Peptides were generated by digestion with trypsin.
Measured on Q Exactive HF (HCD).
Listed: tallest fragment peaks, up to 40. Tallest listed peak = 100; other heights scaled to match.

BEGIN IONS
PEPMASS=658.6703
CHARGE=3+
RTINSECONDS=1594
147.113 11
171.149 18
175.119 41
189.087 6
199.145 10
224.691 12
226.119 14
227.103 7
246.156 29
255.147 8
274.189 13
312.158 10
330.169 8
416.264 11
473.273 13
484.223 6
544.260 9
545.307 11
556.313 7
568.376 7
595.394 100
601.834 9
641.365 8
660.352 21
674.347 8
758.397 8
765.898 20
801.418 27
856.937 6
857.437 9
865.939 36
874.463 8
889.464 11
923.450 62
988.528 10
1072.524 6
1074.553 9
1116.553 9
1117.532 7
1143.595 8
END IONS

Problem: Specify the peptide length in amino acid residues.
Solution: Peptide length = 17 residues.

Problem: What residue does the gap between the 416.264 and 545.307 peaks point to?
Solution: They sit 129.043 apart, and that matches glutamate (E) (residue mass 129.043).

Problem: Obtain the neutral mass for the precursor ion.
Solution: The expression (m/z − 1.00728) × 3 evaluates to 1972.989 Da.

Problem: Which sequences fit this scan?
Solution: KDEAAQTRAETVEELQR 0.99

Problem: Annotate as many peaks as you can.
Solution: [(923.450, "y16^2+"), (175.119, "y1"), (865.939, "y15^2+"), (801.418, "y14^2+"), (765.898, "y13^2+"), (226.119, "b2-18"), (545.307, "y4"), (416.264, "y3"), (312.158, "internal ETV-18"), (857.437, "y7-17"), (1074.553, "y9"), (874.463, "y7"), (674.347, "y5"), (330.169, "internal ETV"), (227.103, "b2-17"), (856.937, "y15-18^2+")]

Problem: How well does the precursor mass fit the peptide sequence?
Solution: Theoretical m/z = 658.6677, thus error = +3.9 ppm.

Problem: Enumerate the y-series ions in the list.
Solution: y1, y3, y4, y5, y7, y9, y13, y14, y15 and y16.

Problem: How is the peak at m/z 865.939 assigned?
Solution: m/z 865.939 is y15^2+: the last 15 residues (EAAQTRAETVEELQR), charge 2+.